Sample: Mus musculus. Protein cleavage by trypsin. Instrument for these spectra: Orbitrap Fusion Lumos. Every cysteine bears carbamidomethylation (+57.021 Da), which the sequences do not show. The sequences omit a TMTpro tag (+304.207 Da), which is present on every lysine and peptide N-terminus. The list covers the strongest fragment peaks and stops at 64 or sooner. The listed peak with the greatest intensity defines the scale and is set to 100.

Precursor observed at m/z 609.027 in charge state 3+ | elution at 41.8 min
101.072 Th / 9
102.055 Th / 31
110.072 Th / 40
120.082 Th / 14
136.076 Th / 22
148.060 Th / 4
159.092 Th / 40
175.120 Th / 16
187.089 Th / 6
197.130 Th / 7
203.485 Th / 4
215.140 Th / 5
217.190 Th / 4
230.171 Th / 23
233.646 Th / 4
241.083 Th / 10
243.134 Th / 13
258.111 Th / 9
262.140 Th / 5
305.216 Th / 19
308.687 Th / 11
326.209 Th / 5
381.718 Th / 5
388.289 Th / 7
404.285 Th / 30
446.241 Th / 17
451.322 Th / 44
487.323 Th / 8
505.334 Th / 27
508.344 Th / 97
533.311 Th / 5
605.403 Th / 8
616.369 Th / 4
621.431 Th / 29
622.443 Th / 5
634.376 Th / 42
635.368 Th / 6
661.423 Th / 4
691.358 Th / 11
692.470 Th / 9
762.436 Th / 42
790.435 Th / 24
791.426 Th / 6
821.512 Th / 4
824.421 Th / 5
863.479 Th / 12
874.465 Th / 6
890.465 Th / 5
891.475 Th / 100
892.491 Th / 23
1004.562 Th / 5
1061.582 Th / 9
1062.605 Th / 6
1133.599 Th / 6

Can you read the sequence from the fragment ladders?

The precursor at m/z 609.027, charge 3+, has a neutral mass of 1824.059 Da.

y series, C-terminal end first, starting from the mass of water plus a proton (19.018):
y1 451.322: +432.304 = K(+304.21)
y2 508.344: +57.022 = G
y3 621.431: +113.087 = L/I
y4 692.470: +71.039 = A
y5 821.512: +129.042 = E
Intact peptide (MH+) less the final y ion: 1003.55 = unidentified residues

From the N-terminus, the b series, with one proton (1.007) as its origin:
b1 404.285: +403.278 = V with the terminal +304.21
b2 505.334: +101.049 = T
b3 634.376: +129.042 = E
b4 762.436: +128.060 = Q
b5 891.475: +129.039 = E
b6 1004.562: +113.087 = L/I
b7 1133.599: +129.037 = E

The sequence assigned to this spectrum is VTEQEIEAIGK, and its computed mass is 1824.049 Da. Caveat: nothing in these steps tells L from I.

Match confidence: 0.99
Peak labels: b5 = 891.475 | y2 = 508.344 | y1 = 451.322 | b3 = 634.376 | b4 = 762.436 | Imm-E = 102.055 | b1 = 404.285 | y3 = 621.431 | b2 = 505.334 | tag ion = 305.216 | EI internal = 243.134 | a5 = 863.479 | EQ internal = 258.111 | Imm-Q = 101.072 | y4 = 692.470 | b2-18 = 487.323 | b7 = 1133.599 | EI-28 internal = 215.140 | b6 = 1004.562 | b3-18 = 616.369 | y5 = 821.512